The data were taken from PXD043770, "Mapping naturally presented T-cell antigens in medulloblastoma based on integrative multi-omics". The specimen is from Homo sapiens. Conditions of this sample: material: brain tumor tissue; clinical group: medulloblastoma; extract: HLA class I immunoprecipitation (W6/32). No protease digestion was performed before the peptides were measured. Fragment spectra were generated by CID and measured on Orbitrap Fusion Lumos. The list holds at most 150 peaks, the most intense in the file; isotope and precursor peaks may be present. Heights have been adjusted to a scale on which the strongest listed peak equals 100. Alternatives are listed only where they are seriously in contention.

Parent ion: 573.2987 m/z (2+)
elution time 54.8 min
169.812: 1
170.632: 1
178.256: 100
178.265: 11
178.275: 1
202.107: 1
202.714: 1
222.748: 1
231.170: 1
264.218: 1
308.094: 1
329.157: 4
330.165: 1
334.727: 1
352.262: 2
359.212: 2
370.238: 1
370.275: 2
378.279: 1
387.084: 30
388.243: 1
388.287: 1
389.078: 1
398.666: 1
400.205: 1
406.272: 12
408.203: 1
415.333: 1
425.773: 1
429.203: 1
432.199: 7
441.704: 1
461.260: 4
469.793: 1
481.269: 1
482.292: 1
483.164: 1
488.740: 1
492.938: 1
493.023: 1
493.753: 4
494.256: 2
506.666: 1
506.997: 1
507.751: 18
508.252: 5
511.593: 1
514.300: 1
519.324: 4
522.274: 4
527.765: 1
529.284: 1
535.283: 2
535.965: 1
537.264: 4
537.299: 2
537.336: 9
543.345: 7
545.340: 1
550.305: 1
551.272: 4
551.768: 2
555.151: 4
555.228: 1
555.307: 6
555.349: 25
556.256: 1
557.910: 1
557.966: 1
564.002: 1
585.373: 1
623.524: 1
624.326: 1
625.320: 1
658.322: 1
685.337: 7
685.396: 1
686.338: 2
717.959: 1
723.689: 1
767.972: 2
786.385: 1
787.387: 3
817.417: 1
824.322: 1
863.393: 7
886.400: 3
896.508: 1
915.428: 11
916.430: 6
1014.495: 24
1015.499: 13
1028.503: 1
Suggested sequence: KVMYYTEVI, probability 99%
Modified residues: none; Molecular formula: C54H84N10O15S; Theoretical neutral mass: 1144.5838 Da; Species: Homo sapiens; Measured neutral mass: 1144.583 Da
Ions assigned: 231.170: y2, 461.260: y4, 624.326: y5, 787.387: y6, 359.212: b3, 522.274: b4, 685.337: b5, 786.385: b6, 915.428: b7, 1014.495: b8, 507.751: b8 2+, 330.165: int. TEV, 508.252: b8 2+ isotope, 686.338: b5 isotope, 916.430: b7 isotope, 1015.499: b8 isotope